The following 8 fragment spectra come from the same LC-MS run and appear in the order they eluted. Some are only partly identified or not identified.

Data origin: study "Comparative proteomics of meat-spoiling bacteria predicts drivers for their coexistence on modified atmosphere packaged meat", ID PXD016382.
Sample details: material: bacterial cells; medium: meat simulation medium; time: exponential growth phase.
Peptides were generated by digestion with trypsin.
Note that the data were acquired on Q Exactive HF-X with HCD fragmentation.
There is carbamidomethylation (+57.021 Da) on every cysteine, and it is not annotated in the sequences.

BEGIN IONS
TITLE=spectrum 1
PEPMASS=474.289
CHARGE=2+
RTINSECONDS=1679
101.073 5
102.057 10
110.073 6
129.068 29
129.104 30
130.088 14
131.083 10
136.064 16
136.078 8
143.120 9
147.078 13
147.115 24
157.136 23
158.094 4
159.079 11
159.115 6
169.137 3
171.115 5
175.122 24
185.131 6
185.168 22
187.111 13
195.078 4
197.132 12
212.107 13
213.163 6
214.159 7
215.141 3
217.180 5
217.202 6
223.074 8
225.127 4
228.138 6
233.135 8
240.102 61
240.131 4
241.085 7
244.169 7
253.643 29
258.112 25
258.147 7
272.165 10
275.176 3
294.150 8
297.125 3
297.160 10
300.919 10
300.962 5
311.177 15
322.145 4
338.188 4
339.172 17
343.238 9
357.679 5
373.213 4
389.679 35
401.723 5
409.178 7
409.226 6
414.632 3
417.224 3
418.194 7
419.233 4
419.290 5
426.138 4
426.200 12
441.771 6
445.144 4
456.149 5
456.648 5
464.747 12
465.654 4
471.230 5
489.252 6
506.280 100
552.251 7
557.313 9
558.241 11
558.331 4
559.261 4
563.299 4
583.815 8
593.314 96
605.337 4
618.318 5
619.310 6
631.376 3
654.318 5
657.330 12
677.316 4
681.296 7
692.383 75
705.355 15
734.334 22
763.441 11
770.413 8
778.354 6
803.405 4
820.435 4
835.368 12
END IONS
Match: ALEKYPVK
Conf.: low
Ion assignments:
129.104 → y1-H2O
147.115 → y1
157.136 → a2
130.088 → y1-NH3
763.441 → y6
102.057 → immonium E
343.238 → y3
136.078 → immonium Y
185.131 → b2
605.337 → b5

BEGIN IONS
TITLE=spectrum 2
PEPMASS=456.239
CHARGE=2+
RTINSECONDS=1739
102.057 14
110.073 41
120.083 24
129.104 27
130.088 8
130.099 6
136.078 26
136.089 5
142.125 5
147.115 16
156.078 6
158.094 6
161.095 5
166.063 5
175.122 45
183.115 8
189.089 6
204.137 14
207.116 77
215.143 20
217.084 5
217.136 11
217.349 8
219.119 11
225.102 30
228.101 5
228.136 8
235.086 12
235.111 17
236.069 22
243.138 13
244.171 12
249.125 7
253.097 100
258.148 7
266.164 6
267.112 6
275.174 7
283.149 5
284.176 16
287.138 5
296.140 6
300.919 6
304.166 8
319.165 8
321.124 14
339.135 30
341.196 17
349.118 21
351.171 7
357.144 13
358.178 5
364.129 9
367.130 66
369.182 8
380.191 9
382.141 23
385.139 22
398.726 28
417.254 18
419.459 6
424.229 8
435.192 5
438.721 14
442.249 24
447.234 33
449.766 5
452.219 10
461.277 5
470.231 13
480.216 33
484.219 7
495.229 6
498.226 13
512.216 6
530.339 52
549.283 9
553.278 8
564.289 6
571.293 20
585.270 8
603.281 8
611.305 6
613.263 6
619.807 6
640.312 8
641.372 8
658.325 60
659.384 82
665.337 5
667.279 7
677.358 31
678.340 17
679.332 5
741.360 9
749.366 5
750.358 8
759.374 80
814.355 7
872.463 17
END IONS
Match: DHELIER
Conf.: very high
Ion assignments:
253.097 → b2
659.384 → y5
530.339 → y4
175.122 → y1
110.073 → immonium H
447.234 → parent-H2O(2+)
225.102 → a2
398.726 → y6(2+)
382.141 → b3
417.254 → y3
102.057 → immonium E
235.086 → b2-H2O
364.129 → b3-H2O
304.166 → y2
641.372 → y5-H2O
369.182 → b6(2+)
495.229 → b4
158.094 → y1-NH3
287.138 → y2-NH3

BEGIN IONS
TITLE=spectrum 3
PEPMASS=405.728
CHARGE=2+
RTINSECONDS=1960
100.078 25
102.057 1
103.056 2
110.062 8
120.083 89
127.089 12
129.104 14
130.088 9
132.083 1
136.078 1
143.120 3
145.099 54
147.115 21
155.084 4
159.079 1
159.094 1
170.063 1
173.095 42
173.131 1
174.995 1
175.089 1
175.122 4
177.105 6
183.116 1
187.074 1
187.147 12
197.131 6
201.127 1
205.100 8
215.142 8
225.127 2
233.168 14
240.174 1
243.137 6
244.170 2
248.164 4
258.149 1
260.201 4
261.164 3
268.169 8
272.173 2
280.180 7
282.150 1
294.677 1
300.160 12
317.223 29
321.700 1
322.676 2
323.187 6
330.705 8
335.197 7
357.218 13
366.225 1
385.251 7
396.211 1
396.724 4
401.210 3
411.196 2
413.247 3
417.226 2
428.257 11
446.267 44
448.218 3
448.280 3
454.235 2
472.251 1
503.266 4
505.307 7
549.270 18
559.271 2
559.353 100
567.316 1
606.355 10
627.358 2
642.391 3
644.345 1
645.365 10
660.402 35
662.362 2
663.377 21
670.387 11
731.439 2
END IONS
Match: FGTGLSTK
Conf.: very high
Ion assignments:
120.083 → immonium F
663.377 → y7
147.115 → y1
129.104 → y1-H2O
606.355 → y6
645.365 → y7-H2O
130.088 → y1-NH3
205.100 → b2
335.197 → y3
505.307 → y5
177.105 → a2
323.187 → y7-H2O(2+)
396.724 → parent-H2O(2+)
248.164 → y2
448.280 → y4
294.677 → y6-H2O(2+)
258.149 → int GLS

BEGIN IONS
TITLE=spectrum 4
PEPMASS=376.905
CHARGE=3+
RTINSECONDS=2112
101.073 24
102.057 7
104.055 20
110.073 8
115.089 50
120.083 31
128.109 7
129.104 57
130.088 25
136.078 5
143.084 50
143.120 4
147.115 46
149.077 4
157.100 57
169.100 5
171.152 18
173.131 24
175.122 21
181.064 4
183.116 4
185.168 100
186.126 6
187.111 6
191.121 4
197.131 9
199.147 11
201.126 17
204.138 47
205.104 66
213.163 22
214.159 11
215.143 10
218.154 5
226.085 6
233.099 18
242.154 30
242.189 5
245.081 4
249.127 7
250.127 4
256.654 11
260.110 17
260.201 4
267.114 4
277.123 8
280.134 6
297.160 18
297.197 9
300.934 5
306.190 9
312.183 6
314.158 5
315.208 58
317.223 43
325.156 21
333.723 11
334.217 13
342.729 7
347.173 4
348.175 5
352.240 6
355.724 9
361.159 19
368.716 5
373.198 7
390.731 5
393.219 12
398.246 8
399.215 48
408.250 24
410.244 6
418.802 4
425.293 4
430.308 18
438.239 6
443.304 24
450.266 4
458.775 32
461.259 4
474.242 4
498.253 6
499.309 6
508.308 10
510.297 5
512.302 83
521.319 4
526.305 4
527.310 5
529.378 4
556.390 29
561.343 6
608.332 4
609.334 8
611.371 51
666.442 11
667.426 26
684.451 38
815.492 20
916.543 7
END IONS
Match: IVTMQIKPAK
Conf.: very high
Ion assignments:
185.168 → a2
315.208 → y3
129.104 → y1-H2O
147.115 → y1
684.451 → y6
458.775 → y8(2+)
556.390 → y5
667.426 → y6-NH3
130.088 → y1-NH3
443.304 → y4
408.250 → y7(2+)
101.073 → immonium Q
213.163 → b2
815.492 → y7
104.055 → immonium M
361.159 → int TMQ
201.126 → y2-NH3
334.217 → y6-NH3(2+)
508.308 → y9(2+)
297.197 → y3-H2O
373.198 → int MQI
342.729 → y6(2+)
916.543 → y8
499.309 → y9-H2O(2+)
218.154 → y2
425.293 → y4-H2O
474.242 → int TMQI
450.266 → y8-NH3(2+)

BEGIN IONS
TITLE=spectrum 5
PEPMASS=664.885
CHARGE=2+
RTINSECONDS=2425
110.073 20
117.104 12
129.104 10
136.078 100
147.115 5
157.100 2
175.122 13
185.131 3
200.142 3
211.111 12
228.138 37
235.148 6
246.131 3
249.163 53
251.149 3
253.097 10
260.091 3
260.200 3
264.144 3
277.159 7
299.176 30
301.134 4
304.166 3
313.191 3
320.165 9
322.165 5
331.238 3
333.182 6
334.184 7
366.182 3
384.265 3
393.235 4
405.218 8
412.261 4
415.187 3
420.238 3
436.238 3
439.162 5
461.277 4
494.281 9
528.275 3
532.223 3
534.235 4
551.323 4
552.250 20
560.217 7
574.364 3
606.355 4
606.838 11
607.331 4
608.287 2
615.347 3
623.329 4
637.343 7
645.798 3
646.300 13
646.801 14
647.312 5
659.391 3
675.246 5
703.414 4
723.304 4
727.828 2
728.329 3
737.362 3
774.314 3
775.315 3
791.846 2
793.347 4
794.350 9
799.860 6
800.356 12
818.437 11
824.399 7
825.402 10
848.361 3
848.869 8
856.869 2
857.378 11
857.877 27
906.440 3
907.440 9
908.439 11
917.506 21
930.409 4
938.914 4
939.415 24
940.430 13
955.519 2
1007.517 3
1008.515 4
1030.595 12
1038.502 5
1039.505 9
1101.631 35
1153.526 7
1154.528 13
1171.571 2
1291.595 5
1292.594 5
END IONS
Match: VQAIVDELKGEK
Conf.: very high
Ion assignments:
228.138 → b2
1101.631 → y10
299.176 → b3
917.506 → y8
211.111 → b2-NH3
1030.595 → y9
818.437 → y7
606.838 → y11-NH3(2+)
129.104 → y1-H2O
333.182 → y3
147.115 → y1
703.414 → y6
461.277 → y4
412.261 → b4
551.323 → y10(2+)
384.265 → a4
574.364 → y5
615.347 → y11(2+)
200.142 → a2
313.191 → int QAI

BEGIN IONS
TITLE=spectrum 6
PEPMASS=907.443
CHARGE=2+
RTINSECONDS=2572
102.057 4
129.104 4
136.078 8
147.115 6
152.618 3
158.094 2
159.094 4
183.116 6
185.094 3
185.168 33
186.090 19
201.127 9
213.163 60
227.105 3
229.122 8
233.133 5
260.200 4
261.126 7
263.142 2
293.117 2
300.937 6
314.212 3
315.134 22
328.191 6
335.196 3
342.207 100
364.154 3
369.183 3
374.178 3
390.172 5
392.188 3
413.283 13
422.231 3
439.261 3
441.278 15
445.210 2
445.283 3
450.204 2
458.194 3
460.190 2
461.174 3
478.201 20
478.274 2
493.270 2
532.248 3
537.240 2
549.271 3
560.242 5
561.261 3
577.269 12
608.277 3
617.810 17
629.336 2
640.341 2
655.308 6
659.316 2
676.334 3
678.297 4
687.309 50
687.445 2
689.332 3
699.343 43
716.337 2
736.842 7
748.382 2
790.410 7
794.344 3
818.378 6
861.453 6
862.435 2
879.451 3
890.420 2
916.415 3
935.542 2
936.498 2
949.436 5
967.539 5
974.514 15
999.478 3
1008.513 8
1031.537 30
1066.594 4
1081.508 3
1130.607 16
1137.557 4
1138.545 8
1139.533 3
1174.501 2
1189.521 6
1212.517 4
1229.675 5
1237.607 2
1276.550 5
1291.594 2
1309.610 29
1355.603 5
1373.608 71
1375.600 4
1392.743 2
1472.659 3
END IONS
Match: LVEVPSGTDEM[Oxidation]FASSTK
Conf.: very high
Ion assignments:
342.207 → b3
1373.608 → y13
213.163 → b2
687.309 → y13(2+)
185.168 → a2
1309.610 → y13-CH4SO
441.278 → b4
413.283 → a4
201.127 → int VE-CO
229.122 → int VE
736.842 → y14(2+)
147.115 → y1
1189.521 → y11
655.308 → y13-CH4SO(2+)
328.191 → int VEV
1355.603 → y13-H2O
1276.550 → y12
678.297 → y13-H2O(2+)
102.057 → immonium E
129.104 → y1-H2O
422.231 → y4
185.094 → int PS
916.415 → y8
335.196 → y3
314.212 → a3
458.194 → int PSGTD
640.341 → y6
493.270 → y5
450.204 → y8-NH3(2+)

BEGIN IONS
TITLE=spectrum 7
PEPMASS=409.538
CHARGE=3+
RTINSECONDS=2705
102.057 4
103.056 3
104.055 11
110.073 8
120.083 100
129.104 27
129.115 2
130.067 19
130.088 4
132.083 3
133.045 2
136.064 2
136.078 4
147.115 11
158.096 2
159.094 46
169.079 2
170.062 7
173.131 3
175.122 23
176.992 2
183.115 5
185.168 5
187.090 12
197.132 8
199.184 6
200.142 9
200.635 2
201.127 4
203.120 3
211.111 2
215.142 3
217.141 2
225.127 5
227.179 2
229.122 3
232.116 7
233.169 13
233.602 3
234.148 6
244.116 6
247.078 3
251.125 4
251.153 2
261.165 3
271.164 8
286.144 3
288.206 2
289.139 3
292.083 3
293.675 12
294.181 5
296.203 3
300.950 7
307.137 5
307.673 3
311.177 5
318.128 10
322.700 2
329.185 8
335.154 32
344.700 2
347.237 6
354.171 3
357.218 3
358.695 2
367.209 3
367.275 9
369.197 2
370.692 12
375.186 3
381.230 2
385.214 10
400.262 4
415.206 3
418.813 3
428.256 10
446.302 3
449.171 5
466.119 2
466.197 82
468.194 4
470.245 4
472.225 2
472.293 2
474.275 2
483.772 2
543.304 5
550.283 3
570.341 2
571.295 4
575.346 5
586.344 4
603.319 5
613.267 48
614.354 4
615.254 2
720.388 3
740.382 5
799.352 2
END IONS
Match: AKEVWFMCR
Conf.: very high
Ion assignments:
120.083 → immonium F
466.197 → y3
613.267 → y4
159.094 → immonium W
335.154 → y2
175.122 → y1
104.055 → immonium M
428.256 → b4
318.128 → y2-NH3
200.142 → b2
329.185 → b3
543.304 → int KEVW
449.171 → y3-NH3
183.115 → b2-NH3
307.137 → y4(2+)
311.177 → b3-H2O
201.127 → int EV-CO
102.057 → immonium E
400.262 → a4
233.602 → y3(2+)
292.083 → int MC
357.218 → int KEV
307.673 → b5(2+)
229.122 → int EV
415.206 → int EVW
158.096 → y1-NH3
133.045 → immonium C(cam)
211.111 → int EV-H2O
799.352 → y5
129.115 → immonium R

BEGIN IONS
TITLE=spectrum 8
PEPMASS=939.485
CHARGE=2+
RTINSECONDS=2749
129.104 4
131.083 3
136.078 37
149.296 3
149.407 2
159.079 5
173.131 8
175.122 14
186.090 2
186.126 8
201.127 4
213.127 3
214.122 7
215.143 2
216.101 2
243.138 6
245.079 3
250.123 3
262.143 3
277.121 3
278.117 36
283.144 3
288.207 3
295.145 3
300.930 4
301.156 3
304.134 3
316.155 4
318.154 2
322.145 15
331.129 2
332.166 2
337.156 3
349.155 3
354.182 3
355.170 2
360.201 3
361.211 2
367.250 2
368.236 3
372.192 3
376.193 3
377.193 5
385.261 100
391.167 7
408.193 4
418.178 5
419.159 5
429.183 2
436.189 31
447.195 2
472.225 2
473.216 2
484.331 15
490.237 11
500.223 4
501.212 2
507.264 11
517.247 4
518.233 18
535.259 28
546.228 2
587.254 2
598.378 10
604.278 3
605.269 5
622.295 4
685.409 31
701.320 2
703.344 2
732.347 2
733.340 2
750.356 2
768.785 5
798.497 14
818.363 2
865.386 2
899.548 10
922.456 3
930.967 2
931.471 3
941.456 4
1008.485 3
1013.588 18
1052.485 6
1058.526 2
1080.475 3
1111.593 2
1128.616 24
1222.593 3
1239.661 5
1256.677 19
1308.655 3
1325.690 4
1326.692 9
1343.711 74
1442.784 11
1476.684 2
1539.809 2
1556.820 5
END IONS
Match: SAYNVSQDNTLSNVPLR
Conf.: very high
Ion assignments:
385.261 → y3
1343.711 → y12
136.078 → immonium Y
278.117 → int YN
436.189 → b4
685.409 → y6
535.259 → b5
1128.616 → y10
1256.677 → y11
518.233 → b5-NH3
1013.588 → y9
322.145 → b3
484.331 → y4
175.122 → y1
798.497 → y7
507.264 → a5
1442.784 → y13
598.378 → y5
899.548 → y8
1326.692 → y12-NH3
173.131 → int LS-CO
186.126 → int NV-CO
214.122 → int NV
1052.485 → a10
1556.820 → y14
605.269 → b6-NH3
1239.661 → y11-NH3
159.079 → b2
418.178 → b4-H2O
419.159 → b4-NH3
517.247 → b5-H2O
408.193 → a4
201.127 → int LS
622.295 → b6
1325.690 → y12-H2O
931.471 → parent-NH3(2+) iso1
250.123 → int YN-CO
349.155 → int AYN
288.207 → y2
304.134 → b3-H2O
368.236 → y3-NH3
604.278 → b6-H2O
1080.475 → b10
301.156 → int NVS
283.144 → int NVS-H2O
131.083 → a2
216.101 → int SQ
367.250 → y3-H2O
1111.593 → y10-NH3
930.967 → parent-NH3(2+)
750.356 → b7
732.347 → b7-H2O
215.143 → int TL
1539.809 → y14-NH3
1476.684 → b14-NH3
865.386 → b8
331.129 → int SQD